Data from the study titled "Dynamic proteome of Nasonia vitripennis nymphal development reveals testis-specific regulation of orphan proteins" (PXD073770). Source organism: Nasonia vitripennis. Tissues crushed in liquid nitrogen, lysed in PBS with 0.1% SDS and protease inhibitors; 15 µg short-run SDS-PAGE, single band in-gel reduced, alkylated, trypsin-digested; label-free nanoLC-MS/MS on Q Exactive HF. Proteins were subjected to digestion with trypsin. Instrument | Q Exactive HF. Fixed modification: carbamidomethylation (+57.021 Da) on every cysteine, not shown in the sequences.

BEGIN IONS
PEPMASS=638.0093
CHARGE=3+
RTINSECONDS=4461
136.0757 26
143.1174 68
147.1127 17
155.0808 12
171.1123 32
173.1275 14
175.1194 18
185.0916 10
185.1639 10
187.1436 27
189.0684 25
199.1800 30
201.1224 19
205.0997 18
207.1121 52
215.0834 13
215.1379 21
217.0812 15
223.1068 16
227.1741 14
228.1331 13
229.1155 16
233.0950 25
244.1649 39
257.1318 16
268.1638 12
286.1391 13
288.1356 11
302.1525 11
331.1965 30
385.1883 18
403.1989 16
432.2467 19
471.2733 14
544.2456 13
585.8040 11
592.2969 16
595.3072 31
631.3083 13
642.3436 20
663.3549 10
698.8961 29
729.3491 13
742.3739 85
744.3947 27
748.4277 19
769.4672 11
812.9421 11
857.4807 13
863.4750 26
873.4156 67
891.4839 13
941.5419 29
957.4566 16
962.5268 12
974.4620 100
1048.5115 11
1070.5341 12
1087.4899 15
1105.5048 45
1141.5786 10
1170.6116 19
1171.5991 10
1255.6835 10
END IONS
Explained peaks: 175.1194 [y(1)], 941.5419 [y(8)], 471.2733 [y(8)^2], 1170.6116 [y(10)], 585.8040 [y(10)^2], 642.3436 [y(11)^2], 698.8961 [y(12)^2], 748.4277 [y(13)^2], 812.9421 [y(14)^2], 189.0684 [b(2)], 288.1356 [b(3)], 663.3549 [b(12)^2]
Match: MGVEVLINDPEKLEGIR (0.99)
Modifications: none; Formula: C83H142N22O27S; Precursor error: -3.9 ppm; Share of listed intensity explained: 15%; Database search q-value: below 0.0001; Protein: T-complex protein 1 subunit alpha (100115577, A0A7M7G490); Protein's organism: Nasonia vitripennis